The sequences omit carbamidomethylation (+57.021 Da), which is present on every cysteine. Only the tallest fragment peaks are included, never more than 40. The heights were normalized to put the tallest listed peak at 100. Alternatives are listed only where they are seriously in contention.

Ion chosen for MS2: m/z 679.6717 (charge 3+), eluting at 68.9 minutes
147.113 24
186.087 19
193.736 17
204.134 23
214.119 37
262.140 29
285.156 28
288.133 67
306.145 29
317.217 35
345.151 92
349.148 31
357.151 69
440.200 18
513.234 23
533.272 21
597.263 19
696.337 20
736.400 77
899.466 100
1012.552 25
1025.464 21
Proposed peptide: KDHSEVSNQLYANYAIGK
Assignment confidence: 90%
Close rivals: n/a
Matched intensity: 49%
Protein's organism: Chlamydomonas reinhardtii
Observed mass: 2035.993 Da
Residues whose order the peaks leave open: K1-E5, S7-Q9, A12-A15
What each peak is:
147.11 → y1
186.09 → int AN
204.13 → y2
317.22 → y3
440.20 → b8-H2O²⁺
513.23 → b9²⁺
597.26 → b5
696.34 → b6
736.40 → y7
899.47 → y8
1012.55 → y9
1025.46 → b9

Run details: Sample organism: Chlamydomonas reinhardtii. Digestion enzyme: trypsin. Measurements were performed with Orbitrap Fusion as the instrument.